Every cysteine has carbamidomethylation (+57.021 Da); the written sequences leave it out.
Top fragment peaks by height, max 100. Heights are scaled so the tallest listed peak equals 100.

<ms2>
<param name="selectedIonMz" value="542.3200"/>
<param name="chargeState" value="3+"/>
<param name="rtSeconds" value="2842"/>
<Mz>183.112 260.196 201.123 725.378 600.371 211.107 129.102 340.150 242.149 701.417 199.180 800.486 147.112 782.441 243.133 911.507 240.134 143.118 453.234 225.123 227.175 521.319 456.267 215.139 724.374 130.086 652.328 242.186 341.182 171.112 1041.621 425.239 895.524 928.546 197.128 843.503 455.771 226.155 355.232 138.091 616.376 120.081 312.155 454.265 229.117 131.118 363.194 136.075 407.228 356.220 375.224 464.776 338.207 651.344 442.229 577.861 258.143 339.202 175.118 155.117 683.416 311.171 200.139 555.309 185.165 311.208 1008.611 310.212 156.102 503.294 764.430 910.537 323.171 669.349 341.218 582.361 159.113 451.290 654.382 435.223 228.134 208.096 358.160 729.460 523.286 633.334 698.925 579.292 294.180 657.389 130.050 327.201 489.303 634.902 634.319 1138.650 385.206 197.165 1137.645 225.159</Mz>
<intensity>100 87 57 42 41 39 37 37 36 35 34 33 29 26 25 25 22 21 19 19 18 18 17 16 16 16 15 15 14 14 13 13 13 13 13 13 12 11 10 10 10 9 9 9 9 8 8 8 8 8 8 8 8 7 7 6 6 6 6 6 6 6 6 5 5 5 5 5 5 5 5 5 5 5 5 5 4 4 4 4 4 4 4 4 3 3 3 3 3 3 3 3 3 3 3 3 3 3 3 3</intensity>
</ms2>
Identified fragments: 147.112 y1; 260.196 y2; 375.224 y3; 600.371 y5; 701.417 y6; 800.486 y7; 928.546 y8; 464.776 y8++; 1041.621 y9; 521.319 y9++; 577.861 y10++; 698.925 y12++; 229.117 b2; 358.160 b3; 129.102 y1-H2O; 130.086 y1-NH3; 242.186 y2-H2O; 582.361 y5-H2O; 910.537 y8-H2O; 455.771 y8-H2O++; 456.267 y8-NH3++; 211.107 b2-H2O; 340.150 b3-H2O; 453.234 b4-H2O; 201.123 a2; 327.201 int(TPK); 338.207 int(ELI-H2O); 341.182 int(PKD); 341.218 int(IQV); 355.232 int(IIQ); 356.220 int(ELI); 442.229 int(TPKD); 454.265 int(PKDI)
Proposed peptide: EVELIIQVTPKDIK
Posterior probability: 99%
Close rivals: nothing close
Calculated mass: 1623.9447 Da
Precursor error: -4.0 ppm
Share of listed intensity explained: 46%
From protein: Vascular cell adhesion protein 1 (VCAM1, P19320)
Species: Homo sapiens

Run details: Sample organism: Homo sapiens. Digestion was done with trypsin. Fragmentation was done with HCD.